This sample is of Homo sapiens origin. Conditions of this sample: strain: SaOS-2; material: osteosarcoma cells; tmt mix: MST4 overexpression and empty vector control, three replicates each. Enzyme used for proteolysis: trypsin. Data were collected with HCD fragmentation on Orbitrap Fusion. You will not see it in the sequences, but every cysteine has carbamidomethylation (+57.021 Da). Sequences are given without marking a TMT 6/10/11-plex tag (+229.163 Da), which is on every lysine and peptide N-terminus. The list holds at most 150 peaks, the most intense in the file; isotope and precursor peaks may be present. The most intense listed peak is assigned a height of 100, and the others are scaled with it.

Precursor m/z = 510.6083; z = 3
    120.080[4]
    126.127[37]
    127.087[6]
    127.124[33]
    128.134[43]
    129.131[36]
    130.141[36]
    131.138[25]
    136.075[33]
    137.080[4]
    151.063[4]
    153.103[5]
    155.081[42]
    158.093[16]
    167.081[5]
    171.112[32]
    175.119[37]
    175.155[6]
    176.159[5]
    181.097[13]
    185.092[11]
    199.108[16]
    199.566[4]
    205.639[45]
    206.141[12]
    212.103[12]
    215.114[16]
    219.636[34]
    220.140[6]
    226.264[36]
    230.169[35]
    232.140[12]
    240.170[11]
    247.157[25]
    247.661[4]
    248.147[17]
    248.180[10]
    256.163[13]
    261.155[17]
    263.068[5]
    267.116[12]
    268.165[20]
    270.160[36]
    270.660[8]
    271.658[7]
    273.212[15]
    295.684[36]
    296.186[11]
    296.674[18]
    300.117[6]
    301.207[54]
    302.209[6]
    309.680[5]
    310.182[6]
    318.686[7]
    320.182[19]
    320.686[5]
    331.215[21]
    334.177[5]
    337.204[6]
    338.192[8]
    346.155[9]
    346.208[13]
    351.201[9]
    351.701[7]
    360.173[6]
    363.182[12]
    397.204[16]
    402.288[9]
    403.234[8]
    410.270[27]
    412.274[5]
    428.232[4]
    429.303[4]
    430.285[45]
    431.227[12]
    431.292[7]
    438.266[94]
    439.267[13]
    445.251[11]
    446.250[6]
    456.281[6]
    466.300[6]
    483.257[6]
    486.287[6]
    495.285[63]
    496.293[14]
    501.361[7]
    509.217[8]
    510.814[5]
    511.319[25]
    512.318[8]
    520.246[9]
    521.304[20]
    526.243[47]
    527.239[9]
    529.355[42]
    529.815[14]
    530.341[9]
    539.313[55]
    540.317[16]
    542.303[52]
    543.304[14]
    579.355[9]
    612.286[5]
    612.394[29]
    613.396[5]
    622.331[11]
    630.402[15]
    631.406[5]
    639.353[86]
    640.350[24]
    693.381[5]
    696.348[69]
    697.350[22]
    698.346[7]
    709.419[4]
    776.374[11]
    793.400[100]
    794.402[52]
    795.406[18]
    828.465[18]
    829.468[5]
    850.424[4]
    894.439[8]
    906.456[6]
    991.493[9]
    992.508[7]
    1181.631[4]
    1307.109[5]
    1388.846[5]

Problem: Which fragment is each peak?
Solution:
175.119: y1 +R
232.140: y2 +G
363.182: y3 +M
526.243: y4 +Y
696.348: y6 +GI
793.400: y7 +P
397.204: y7(2+)
991.493: y9 +PT
301.207: b1 +A
438.266: b2 +H
219.636: b2(2+)
539.313: b3 +T
270.160: b3(2+)
318.686: b4(2+) +P
158.093: y1-17
215.114: y2-17
346.155: y3-17
776.374: y7-17
521.304: b3-18
261.155: b3-18(2+)
309.680: b4-18(2+)
273.212: a1
410.270: a2
127.087: PG-28 internal
155.081: PG internal
171.112: GI internal
181.097: TP-18 internal
199.108: TP internal
268.165: PGI internal
334.177: GIY internal
431.227: PGIY internal
136.075: Y immonium
230.169: tag ion
126.127: tag reporter
127.124: tag reporter
128.134: tag reporter
129.131: tag reporter
130.141: tag reporter
131.138: tag reporter
137.080: Y immonium 13C
220.140: b2(2+) 13C
270.660: b3(2+) 13C
302.209: b1 13C
439.267: b2 13C
540.317: b3 13C
697.350: y6 13C
794.402: y7 13C
795.406: y7 13C2

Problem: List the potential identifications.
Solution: AHTPTPGIYMGR
Confidence in the match: secure, 99%
Not ruled out: none

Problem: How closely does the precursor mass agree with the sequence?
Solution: The error is +0.5 ppm relative to the theoretical m/z of 510.6081.